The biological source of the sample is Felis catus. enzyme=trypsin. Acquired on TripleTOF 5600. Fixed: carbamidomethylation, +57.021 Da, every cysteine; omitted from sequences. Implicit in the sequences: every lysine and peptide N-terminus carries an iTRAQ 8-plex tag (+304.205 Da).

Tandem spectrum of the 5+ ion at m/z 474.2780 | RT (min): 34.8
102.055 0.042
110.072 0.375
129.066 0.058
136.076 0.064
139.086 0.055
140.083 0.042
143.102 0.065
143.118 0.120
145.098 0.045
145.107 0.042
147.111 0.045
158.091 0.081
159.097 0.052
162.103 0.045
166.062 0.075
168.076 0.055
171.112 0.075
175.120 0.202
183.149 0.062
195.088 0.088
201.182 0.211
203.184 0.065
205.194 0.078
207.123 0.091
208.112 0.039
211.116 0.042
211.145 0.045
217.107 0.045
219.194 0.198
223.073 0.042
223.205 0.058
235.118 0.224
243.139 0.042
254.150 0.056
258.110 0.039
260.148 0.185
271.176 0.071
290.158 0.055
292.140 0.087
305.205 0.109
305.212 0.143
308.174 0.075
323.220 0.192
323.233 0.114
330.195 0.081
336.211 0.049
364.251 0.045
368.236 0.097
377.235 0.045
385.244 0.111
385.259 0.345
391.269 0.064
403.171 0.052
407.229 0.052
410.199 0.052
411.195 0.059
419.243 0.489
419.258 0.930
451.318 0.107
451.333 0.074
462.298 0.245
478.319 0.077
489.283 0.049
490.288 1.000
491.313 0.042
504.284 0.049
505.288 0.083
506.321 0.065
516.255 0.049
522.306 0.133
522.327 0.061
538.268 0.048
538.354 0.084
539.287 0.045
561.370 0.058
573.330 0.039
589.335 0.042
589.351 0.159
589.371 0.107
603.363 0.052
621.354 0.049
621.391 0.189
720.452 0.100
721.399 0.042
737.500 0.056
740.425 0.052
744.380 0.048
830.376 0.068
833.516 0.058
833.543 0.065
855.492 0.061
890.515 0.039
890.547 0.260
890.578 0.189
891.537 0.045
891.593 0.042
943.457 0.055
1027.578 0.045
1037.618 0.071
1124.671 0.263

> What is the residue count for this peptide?
19 residues.

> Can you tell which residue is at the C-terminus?
Arginine (R)

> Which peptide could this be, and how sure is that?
{"NAVVQGLEQPHGLVVHPLR": "almost certain"}

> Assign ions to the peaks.
102.055 imm E
110.072 imm H
143.118 int. AV-28
158.091 y1-17
171.112 int. AV
175.120 y1
183.149 int. PL-28
195.088 int. HG
207.123 int. PH-28
211.145 int. PL
235.118 int. PH
258.110 int. EQ
271.176 y2-17
292.140 int. PHG
305.212 tag ion
308.174 int. HGL
368.236 y3-17
385.259 y3
391.269 a1
419.258 b1
462.298 a2
490.288 b2
505.288 y4-17
522.306 y4
561.370 a3
589.371 b3
603.363 int. PHGLVV
621.391 y5
720.452 y6
833.543 y7
855.492 b6-18
890.547 y8
1124.671 y10

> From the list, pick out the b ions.
b1, b2 and b3.